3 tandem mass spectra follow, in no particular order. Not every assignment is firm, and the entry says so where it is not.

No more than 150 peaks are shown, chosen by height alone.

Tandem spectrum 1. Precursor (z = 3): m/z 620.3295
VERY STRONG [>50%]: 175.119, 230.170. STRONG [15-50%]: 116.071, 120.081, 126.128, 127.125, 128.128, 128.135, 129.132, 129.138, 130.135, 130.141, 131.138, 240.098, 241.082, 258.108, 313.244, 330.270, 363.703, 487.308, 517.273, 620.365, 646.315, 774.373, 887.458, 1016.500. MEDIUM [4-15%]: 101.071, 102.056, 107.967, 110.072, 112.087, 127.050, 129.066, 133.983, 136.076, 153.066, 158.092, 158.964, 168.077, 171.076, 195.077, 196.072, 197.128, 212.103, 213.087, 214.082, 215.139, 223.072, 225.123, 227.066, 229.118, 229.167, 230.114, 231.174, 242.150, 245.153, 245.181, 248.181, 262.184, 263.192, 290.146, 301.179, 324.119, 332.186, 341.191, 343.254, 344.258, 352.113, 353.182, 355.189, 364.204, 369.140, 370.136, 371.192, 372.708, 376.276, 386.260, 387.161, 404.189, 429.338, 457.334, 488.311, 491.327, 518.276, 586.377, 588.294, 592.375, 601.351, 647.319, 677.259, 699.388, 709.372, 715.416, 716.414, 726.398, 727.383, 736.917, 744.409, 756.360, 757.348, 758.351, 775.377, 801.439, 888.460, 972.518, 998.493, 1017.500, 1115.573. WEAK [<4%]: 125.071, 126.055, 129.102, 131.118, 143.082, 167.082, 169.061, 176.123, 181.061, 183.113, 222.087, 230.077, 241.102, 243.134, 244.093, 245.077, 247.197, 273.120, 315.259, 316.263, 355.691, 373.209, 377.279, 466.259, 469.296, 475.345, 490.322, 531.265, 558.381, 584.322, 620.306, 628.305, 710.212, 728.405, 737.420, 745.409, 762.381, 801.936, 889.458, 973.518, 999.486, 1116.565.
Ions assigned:
y1 +R: 175.119
y2 +D: 290.146
y3 +N: 404.189
y4 +L: 517.273
y5 +E: 646.315
y6 +Q: 774.373
y7 +L: 887.458
y8 +E: 1016.500
y9 +V: 1115.573
b4: 744.409
b4^2: 372.708
b6 +VE: 972.518
b10^2: 728.405
y1-NH3: 158.092
y2-NH3: 273.120
y3-NH3: 387.161
y5-H2O: 628.305
y6-H2O: 756.360
y6-NH3: 757.348
y8-H2O: 998.493
b4-H2O: 726.398
b4-NH3: 727.383
b4-H2O^2: 363.703
a4: 716.414
internal ELQ-H2O: 353.182
internal ELQ: 371.192
imm Q: 101.071
imm E: 102.056
imm R-NH3: 112.087
intact tag: 230.170
reporter ion: 126.128
reporter ion: 127.125
reporter ion: 128.128
reporter ion: 128.135
reporter ion: 129.132
reporter ion: 129.138
reporter ion: 130.135
reporter ion: 130.141
reporter ion: 131.138
y1 isotope: 176.123
intact tag isotope: 231.174
b4-H2O^2 isotope: 364.204
b4^2 isotope: 373.209
y4 isotope: 518.276
y5 isotope: 647.319
b4 isotope: 745.409
y6-NH3 isotope: 758.351
y6 isotope: 775.377
y7 isotope: 888.460
y7 2nd isotope: 889.458
b6 isotope: 973.518
y8 isotope: 1017.500
Peptide call: (tmt)-TNEK(ac)VELQELNDR (moderate, 80%)

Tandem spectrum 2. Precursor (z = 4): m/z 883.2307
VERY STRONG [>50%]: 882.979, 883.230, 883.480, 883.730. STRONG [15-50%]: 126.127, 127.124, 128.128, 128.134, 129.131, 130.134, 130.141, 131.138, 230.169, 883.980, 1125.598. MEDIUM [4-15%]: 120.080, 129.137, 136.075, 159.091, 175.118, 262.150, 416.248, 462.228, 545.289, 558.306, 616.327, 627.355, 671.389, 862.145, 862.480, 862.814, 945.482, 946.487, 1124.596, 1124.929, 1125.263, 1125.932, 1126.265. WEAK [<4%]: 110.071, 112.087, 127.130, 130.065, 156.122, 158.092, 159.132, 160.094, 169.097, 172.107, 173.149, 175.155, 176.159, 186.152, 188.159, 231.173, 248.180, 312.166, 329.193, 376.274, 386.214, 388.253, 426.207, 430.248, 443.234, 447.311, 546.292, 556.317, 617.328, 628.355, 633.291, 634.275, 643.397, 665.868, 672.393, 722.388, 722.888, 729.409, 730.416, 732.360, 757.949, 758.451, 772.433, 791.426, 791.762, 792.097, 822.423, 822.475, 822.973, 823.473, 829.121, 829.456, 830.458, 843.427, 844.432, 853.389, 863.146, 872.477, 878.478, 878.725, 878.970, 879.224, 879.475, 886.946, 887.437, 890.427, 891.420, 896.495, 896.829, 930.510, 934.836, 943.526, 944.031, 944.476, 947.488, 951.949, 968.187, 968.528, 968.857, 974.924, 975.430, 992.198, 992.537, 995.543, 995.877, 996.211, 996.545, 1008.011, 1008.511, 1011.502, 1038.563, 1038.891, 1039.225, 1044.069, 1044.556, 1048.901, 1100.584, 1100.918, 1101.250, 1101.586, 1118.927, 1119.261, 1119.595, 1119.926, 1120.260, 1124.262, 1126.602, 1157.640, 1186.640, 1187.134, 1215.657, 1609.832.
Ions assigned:
y1 +R: 175.118
y3 +PG: 329.193
y4 +G: 386.214
y5 +G: 443.234
y6 +L: 556.317
y7 +A: 627.355
y9 +SE: 843.427
y12^2 +NK(tmt)E: 722.388
y14^2 +AE: 822.423
y15^2 +E: 886.946
y17^2 +EI: 1008.011
y18^2 +K(tmt): 1186.640
y18^3: 791.426
y19^3 +L: 829.121
y20^3 +V: 862.145
y24^3: 995.543
y25^3 +E: 1038.563
b1 +(tmt)-W: 416.248
b2 +E: 545.289
b3 +A: 616.327
b4 +L: 729.409
b6 +TD: 945.482
b7 +V: 1044.556
b8 +L: 1157.640
b9^2 +K(tmt): 757.949
b10^2 +E: 822.475
b12^2 +IE: 943.526
b15^2 +AEN: 1100.584
b19^3: 968.187
b25^3: 1118.927
y1-NH3: 158.092
y3-NH3: 312.166
y5-NH3: 426.207
a1: 388.253
parent-H2O^4: 878.478
parent-NH3^4: 878.725
parent^4: 882.979
imm R-NH3: 112.087
imm W: 159.091
intact tag: 230.169
reporter ion: 126.127
reporter ion: 127.124
reporter ion: 127.130
reporter ion: 128.128
reporter ion: 128.134
reporter ion: 129.131
reporter ion: 129.137
reporter ion: 130.134
reporter ion: 130.141
reporter ion: 131.138
imm W isotope: 160.094
intact tag isotope: 231.173
b2 isotope: 546.292
b3 isotope: 617.328
y7 isotope: 628.355
y12^2 isotope: 722.888
b4 isotope: 730.416
b9^2 isotope: 758.451
y18^3 isotope: 791.762
y18^3 2nd isotope: 792.097
b10^2 isotope: 822.973
b10^2 2nd isotope: 823.473
y19^3 isotope: 829.456
y9 isotope: 844.432
y20^3 isotope: 862.480
y20^3 2nd isotope: 862.814
y20^3 3rd isotope: 863.146
parent-NH3^4 isotope: 878.970
parent-NH3^4 2nd isotope: 879.224
parent-NH3^4 3rd isotope: 879.475
parent^4 isotope: 883.230
parent^4 2nd isotope: 883.480
parent^4 3rd isotope: 883.730
b12^2 isotope: 944.031
b6 isotope: 946.487
b6 2nd isotope: 947.488
b19^3 isotope: 968.528
b19^3 2nd isotope: 968.857
y24^3 isotope: 995.877
y24^3 2nd isotope: 996.211
y24^3 3rd isotope: 996.545
y17^2 isotope: 1008.511
y25^3 isotope: 1038.891
y25^3 2nd isotope: 1039.225
b25^3 isotope: 1119.261
b25^3 2nd isotope: 1119.595
b25^3 3rd isotope: 1119.926
y18^2 isotope: 1187.134
Peptide call: (tmt)-WEALTDVLK(tmt)EIEAENK(tmt)ESEALGGPGR selected as M+1 (very strong, 99%)
Species: Mus musculus

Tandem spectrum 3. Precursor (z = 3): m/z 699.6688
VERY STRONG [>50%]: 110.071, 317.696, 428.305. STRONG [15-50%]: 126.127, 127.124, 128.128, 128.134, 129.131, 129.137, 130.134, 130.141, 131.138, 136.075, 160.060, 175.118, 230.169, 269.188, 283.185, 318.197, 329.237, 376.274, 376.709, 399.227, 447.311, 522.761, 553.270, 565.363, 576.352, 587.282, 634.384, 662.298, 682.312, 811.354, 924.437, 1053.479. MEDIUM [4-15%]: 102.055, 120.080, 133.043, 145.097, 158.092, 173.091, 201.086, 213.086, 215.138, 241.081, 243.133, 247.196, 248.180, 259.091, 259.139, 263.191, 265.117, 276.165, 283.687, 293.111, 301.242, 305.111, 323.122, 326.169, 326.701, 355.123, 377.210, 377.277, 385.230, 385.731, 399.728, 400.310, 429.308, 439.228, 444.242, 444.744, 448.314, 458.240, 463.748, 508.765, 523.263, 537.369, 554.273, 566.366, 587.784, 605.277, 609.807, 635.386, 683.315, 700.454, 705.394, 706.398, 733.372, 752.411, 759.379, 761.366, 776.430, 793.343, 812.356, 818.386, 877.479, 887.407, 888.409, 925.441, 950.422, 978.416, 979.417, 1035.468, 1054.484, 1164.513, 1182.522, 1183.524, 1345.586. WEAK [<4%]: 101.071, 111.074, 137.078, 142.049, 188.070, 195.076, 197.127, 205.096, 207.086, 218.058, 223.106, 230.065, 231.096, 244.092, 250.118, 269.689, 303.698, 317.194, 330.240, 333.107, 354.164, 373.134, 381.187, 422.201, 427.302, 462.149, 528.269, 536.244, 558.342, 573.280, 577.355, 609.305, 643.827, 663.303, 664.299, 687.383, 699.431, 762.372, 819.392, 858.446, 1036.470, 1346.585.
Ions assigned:
y1 +K(tmt): 376.274
y2 +A: 447.311
y3 +E: 576.352
y4 +E: 705.394
y5 +A: 776.430
y6 +T: 877.479
b3 +(tmt)-MED: 605.277
b4 +G: 662.298
b5 +V: 761.366
b6 +G: 818.386
b7 +C(cam): 978.416
y3-H2O: 558.342
y4-H2O: 687.383
a5: 733.372
a7: 950.422
imm E: 102.055
imm C(cam): 133.043
intact tag: 230.169
reporter ion: 126.127
reporter ion: 127.124
reporter ion: 128.128
reporter ion: 128.134
reporter ion: 129.131
reporter ion: 129.137
reporter ion: 130.134
reporter ion: 130.141
reporter ion: 131.138
y1 isotope: 377.277
y2 isotope: 448.314
y3 isotope: 577.355
b4 isotope: 663.303
y4 isotope: 706.398
b5 isotope: 762.372
b6 isotope: 819.392
b7 isotope: 979.417
Peptide call: (tmt)-MEDGVGC(cam)LETAEEAK(tmt) (strong, 90%)
Species: Mus musculus

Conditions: Origin (species): Mus musculus. Conditions of this sample: material: CD4+ T cell blasts; extract: streptavidin affinity purification; mixed: p110δ-AviTag vs control pull-down, unstimulated vs TCR-stimulated. Cleavage enzyme: trypsin. Mass spectrometer Q Exactive Plus, fragmentation HCD.